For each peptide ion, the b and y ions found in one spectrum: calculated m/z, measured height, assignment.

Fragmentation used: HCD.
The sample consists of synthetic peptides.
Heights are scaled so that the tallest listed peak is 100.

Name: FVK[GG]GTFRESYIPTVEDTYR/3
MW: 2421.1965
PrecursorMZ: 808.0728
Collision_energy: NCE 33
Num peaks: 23
175.1190 8 y1
247.1441 6 b2
338.1823 2 y2
439.2299 17 y3
489.2820 10 b3
490.7378 18 y8(2+)
554.2569 9 y4
583.8013 5 b9(2+)
665.3329 6 b10(2+)
683.2995 13 y5
782.3679 19 y6
883.4156 23 y7
888.4336 2 y14(2+)
938.9574 2 y15(2+)
967.4681 29 y16(2+)
980.4683 100 y8
1088.5371 25 y17(2+)
1093.5524 5 y9
1138.0713 2 y18(2+)
1166.5953 4 b9
1256.6157 3 y10
1329.6586 11 b10
1442.7427 9 b11

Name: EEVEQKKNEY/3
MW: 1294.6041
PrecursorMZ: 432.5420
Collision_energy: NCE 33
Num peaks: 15
182.0812 84 y1
259.0925 12 b2
341.1819 6 y5(2+)
372.1821 8 b6(2+)
405.2112 25 y6(2+)
425.1667 6 y3
469.7325 71 y7(2+)
493.2511 12 b8(2+)
519.2667 100 y8(2+)
553.2617 43 y4
557.7724 6 b9(2+)
583.7880 14 y9(2+)
681.3566 53 y5
809.4152 22 y6
938.4578 14 y7

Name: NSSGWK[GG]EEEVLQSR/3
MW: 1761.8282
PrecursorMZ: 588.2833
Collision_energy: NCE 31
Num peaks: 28
175.1190 10 y1
202.0822 32 b2
252.1505 6 y4(2+)
262.1510 24 y2
289.1143 3 b3
301.6847 3 y5(2+)
346.1357 2 b4
390.2096 56 y3
503.2936 100 y4
516.7227 1 b8(2+)
532.2150 4 b5
581.2440 2 b9(2+)
602.3621 56 y5
616.3175 26 y9(2+)
687.3203 2 b11(2+)
709.3572 12 y10(2+)
731.4046 44 y6
737.8679 7 y11(2+)
774.3529 4 b6
781.3839 15 y12(2+)
824.8999 9 y13(2+)
860.4472 36 y7
903.3955 4 b7
989.4898 38 y8
1032.4381 2 b8
1161.4807 5 b9
1231.6277 8 y9
1260.5491 2 b10

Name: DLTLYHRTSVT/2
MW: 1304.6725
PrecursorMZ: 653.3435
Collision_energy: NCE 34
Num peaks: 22
110.0706 39 imm. H
120.0655 30 y1
219.1339 9 y2
229.1183 81 b2
330.1660 67 b3
350.6905 13 y6(2+)
432.2221 22 y7(2+)
443.2500 9 b4
488.7642 15 y8(2+)
500.7642 9 b8(2+)
539.2880 22 y9(2+)
544.2802 20 b9(2+)
563.3148 37 y5
593.8144 11 b10(2+)
595.8300 9 y10(2+)
700.3737 91 y6
743.3723 4 b6
863.4370 100 y7
899.4734 4 b7
976.5211 41 y8
1077.5687 33 y9
1087.5531 6 b9

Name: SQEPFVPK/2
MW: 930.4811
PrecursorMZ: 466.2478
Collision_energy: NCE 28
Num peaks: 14
147.1128 15 y1
216.0979 81 b2
244.1656 100 y2
294.1812 6 y5(2+)
343.2340 12 y3
345.1405 18 b3
422.7318 1 y7(2+)
442.1932 1 b4
490.3024 4 y4
587.3552 74 y5
589.2617 2 b5
688.3301 6 b6
716.3978 55 y6
844.4564 2 y7

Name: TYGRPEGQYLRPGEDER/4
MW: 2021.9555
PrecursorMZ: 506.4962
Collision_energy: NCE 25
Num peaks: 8
265.1183 5 b2
304.1616 10 y2
486.2489 2 y8(2+)
567.7805 4 y9(2+)
586.9554 100 y15(3+)
641.3099 32 y16(3+)
660.3206 1 y11(2+)
773.3682 2 y13(2+)

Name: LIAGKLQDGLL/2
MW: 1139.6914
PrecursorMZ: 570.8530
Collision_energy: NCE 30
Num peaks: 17
132.1019 31 y1
227.1754 71 b2
245.1860 9 y2
298.2125 12 b3
448.7636 7 b9(2+)
483.3289 4 b5
545.2930 5 y5
596.4130 3 b6
658.3770 4 y6
724.4716 4 b7
786.4720 3 y7
839.4985 2 b8
843.4935 15 y8
896.5200 32 b9
914.5306 100 y9
1009.6041 10 b10
1027.6146 6 y10

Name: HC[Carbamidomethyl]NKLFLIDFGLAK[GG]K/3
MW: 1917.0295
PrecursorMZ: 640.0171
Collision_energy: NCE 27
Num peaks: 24
147.1128 12 y1
298.0968 6 b2
327.1630 6 b5(2+)
389.2507 13 y2
400.6972 14 b6(2+)
457.2393 57 b7(2+)
460.2878 20 y3
513.7813 34 b8(2+)
540.2347 6 b4
571.2948 40 b9(2+)
573.3719 14 y4
630.3933 56 y5
644.8290 12 b10(2+)
653.3188 12 b5
673.3397 9 b11(2+)
777.4617 51 y6
800.3872 12 b6
810.9772 4 y13(2+)
886.4692 9 b14(2+)
890.9926 15 y14(2+)
892.4887 100 y7
913.4713 13 b7
1005.5728 45 y8
1118.6569 10 y9

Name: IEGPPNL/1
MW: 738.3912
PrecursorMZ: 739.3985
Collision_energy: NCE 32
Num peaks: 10
243.1339 4 b2
246.1448 3 y2
300.1554 18 b3
343.1976 36 y3
397.2082 6 b4
440.2504 100 y4
494.2609 3 b5
497.2718 36 y5
608.3038 4 b6
626.3144 3 y6

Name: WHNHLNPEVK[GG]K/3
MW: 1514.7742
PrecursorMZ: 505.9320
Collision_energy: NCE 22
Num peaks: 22
147.1128 4 y1
288.1273 4 b4(2+)
324.1455 12 b2
344.6693 18 b5(2+)
357.7109 68 y5(2+)
389.2507 5 y2
401.6908 100 b6(2+)
414.7323 11 y6(2+)
450.2172 3 b7(2+)
471.2744 7 y7(2+)
488.3191 10 y3
514.7385 10 b8(2+)
564.2727 2 b9(2+)
575.2473 14 b4
596.8253 33 y9(2+)
617.3617 7 y4
665.3547 33 y10(2+)
685.3416 7 b10(2+)
688.3314 7 b5
714.4145 76 y5
802.3743 26 b6
828.4574 15 y6